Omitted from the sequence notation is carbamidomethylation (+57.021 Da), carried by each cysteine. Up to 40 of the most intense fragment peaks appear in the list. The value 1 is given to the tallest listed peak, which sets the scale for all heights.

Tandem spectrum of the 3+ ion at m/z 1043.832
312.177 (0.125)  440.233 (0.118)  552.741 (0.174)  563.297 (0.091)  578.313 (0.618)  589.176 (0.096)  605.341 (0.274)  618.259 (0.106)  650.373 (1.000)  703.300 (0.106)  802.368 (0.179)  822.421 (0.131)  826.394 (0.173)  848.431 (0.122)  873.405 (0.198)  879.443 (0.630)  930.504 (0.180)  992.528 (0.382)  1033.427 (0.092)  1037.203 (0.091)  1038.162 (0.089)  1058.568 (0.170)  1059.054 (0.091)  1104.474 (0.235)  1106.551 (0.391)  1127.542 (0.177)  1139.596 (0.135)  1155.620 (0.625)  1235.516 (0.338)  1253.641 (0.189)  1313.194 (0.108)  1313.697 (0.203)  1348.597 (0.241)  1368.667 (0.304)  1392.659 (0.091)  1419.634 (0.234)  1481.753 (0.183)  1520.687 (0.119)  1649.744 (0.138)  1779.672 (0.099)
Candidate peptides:
1. SSRDEQVACAMLATQLDNFLGGDPIQHR, 99%
Modified residues: only the fixed ones; Calculated mass: 3128.4768 Da; Explained intensity: 59%; Cleavages seen: 19 of 27; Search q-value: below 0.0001; Protein: Macrophage-capping protein (CAPG, A0A671VU84); Measured neutral mass: 3128.474 Da; Order not fixed by the main ion series: S1-Q6, G22-D23, P24-I25, H27-R28
Identified fragments: 650.373 (y5), 879.443 (y8), 992.528 (y9), 1235.516 (b11), 1368.667 (y12), 1348.597 (b12), 1104.474 (b10), 1419.634 (b13), 873.405 (b8), 1253.641 (y11), 1481.753 (y13), 802.368 (b7), 552.741 (b10^2), 1139.596 (y10), 822.421 (y7), 312.177 (y2), 1520.687 (b14), 440.233 (y3), 618.259 (b11^2), 703.300 (b6), 1033.427 (b9), 1038.162 (precursor-17^3)
Another precursor seems to contribute: AYYNLLNQVAPKGDEEGIPPIAVDMSGLR, 3+, precursor 1044.20. Ions: 563.297 (y5), 848.431 (y8), 1058.568 (y10), 1155.620 (y11)

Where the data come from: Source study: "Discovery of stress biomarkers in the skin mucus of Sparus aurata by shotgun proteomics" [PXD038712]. Sample species: Sparus aurata. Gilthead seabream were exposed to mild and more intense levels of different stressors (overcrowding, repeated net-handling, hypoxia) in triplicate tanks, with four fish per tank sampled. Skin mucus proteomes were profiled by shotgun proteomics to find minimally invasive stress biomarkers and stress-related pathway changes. Sample details: material: skin mucus; treatment: hypoxia. Cleaved with trypsin. For these measurements the instrument was Q Exactive.